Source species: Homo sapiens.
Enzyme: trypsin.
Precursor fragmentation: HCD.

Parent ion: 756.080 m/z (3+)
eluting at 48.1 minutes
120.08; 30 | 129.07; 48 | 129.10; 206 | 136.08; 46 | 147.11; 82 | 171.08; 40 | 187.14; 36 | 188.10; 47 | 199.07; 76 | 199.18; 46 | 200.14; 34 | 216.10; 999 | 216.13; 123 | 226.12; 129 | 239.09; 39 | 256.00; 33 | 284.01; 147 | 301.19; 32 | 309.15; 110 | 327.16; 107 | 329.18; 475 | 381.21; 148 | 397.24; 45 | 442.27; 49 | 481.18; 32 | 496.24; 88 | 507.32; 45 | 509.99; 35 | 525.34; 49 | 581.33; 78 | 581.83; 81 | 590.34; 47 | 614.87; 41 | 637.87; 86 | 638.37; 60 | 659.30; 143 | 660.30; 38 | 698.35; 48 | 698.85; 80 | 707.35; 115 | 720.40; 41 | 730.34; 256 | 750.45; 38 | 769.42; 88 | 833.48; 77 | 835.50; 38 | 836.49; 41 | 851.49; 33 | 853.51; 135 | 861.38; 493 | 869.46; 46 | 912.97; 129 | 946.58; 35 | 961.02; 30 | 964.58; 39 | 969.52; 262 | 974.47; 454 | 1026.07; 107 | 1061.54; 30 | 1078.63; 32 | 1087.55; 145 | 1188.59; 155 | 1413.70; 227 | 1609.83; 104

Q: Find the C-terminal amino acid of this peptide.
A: K, that is, lysine.

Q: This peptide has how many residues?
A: The peptide is 20 residues long.

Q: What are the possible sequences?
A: {"TNIISKPVPQTLIMAYDYAK": "99%"}

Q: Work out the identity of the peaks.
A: 147.11: y1, 381.21: y3, 496.24: y4, 659.30: y5, 730.34: y6, 861.38: y7, 974.47: y8, 1087.55: y9, 1188.59: y10, 1413.70: y12, 707.35: y12 2+, 1609.83: y14, 869.46: y15 2+, 912.97: y16 2+, 969.52: y17 2+, 1026.07: y18 2+, 216.10: b2, 329.18: b3, 442.27: b4, 853.51: b8, 1078.63: b10, 590.34: b11 2+, 129.10: y1-H2O, 200.14: y2-H2O, 698.35: y12-H2O 2+, 698.85: y12-NH3 2+, 961.02: y17-NH3 2+, 199.07: b2-NH3, 835.50: b8-H2O, 836.49: b8-NH3, 581.33: b11-H2O 2+, 581.83: b11-NH3 2+, 637.87: b12-H2O 2+, 638.37: b12-NH3 2+, 188.10: a2, 301.19: a3, 216.13: internal SK, 226.12: internal PQ, 309.15: internal PQT-H2O, 327.16: internal PQT, 136.08: imm(Y)

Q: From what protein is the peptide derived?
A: Protein fem-1 homolog C (FEM1C, Q96JP0), residues 281 to 300.

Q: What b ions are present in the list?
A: b2, b3, b4, b8, b10 and b11.

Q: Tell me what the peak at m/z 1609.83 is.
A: The ion observed at m/z 1609.83 is y14. It represents the last 14 residues (PVPQTLIMAYDYAK), charge 1+.